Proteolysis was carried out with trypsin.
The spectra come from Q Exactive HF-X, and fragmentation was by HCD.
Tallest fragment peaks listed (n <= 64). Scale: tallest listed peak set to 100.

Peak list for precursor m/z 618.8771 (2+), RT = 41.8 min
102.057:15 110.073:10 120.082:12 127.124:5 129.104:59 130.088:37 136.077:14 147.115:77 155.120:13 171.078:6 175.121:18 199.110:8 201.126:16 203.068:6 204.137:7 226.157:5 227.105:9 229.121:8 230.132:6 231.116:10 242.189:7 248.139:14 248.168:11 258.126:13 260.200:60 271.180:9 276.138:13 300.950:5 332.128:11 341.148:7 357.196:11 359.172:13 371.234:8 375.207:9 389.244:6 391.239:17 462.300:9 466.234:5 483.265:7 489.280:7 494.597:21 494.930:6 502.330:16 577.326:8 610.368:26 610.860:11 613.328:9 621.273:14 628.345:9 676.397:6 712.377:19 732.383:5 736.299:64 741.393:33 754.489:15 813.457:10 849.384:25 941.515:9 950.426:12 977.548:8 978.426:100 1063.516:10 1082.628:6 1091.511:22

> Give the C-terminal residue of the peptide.
It is lysine (K).

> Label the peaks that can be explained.
147.12 y1
260.20 y2
129.10 y1-H2O
130.09 y1-NH3
610.37 precursor-NH3++
102.06 Imm-E
754.49 y7
155.12 b1
977.55 b9
242.19 y2-H2O
489.28 b9++
483.27 b4
1082.63 y10
127.12 a1
226.16 b2
466.23 b4-NH3

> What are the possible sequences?
(+26)-KAEQPVLNALK, probability 0.90

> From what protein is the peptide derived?
Chaperone protein DnaK (dnaK, A0AB35FWL2, Leuconostoc gelidum), residues 286 to 296 (not unique: other genes encoding it, 1).